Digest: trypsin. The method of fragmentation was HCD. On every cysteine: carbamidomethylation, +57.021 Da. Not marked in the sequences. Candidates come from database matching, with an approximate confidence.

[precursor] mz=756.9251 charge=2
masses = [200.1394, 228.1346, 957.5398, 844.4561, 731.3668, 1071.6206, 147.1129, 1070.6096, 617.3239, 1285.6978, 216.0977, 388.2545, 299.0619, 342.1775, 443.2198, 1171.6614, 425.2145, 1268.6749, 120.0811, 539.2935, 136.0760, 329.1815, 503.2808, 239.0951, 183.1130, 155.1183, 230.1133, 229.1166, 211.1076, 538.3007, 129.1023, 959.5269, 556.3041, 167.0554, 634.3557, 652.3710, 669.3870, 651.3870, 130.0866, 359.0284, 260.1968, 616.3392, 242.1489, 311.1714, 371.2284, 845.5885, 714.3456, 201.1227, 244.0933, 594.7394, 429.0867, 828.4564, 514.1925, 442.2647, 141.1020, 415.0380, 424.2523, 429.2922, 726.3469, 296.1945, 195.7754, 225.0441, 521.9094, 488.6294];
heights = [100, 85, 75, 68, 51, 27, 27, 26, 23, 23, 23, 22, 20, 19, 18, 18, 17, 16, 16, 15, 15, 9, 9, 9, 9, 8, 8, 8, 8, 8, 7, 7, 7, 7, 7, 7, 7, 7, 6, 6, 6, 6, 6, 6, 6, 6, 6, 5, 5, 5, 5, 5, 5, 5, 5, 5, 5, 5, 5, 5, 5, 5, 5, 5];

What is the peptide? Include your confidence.
NLNTLLLNNN(+0.98)QIK 0.95

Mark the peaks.
129.1023 y1-H2O, 130.0866 y1-NH3, 147.1129 y1, 200.1394 a2, 211.1076 b2-NH3, 216.0977 int. NT, 228.1346 b2, 242.1489 int. QI, 244.0933 int. N(+0.98)Q, 260.1968 y2, 311.1714 int. LNT-H2O, 329.1815 int. LNT, 342.1775 b3, 371.2284 y3-NH3, 388.2545 y3, 425.2145 b4-H2O, 442.2647 int. LNTL, 443.2198 b4, 503.2808 y4, 538.3007 b5-H2O, 556.3041 b5, 617.3239 y5, 634.3557 y11-H2O(2+), 651.3870 b6-H2O, 652.3710 b6-NH3, 669.3870 b6, 714.3456 y6-NH3, 731.3668 y6, 844.4561 y7, 957.5398 y8, 1070.6096 y9, 1071.6206 y9 M+1, 1171.6614 y10, 1268.6749 y11-NH3, 1285.6978 y11

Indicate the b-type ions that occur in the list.
b2, b3, b4, b5 and b6.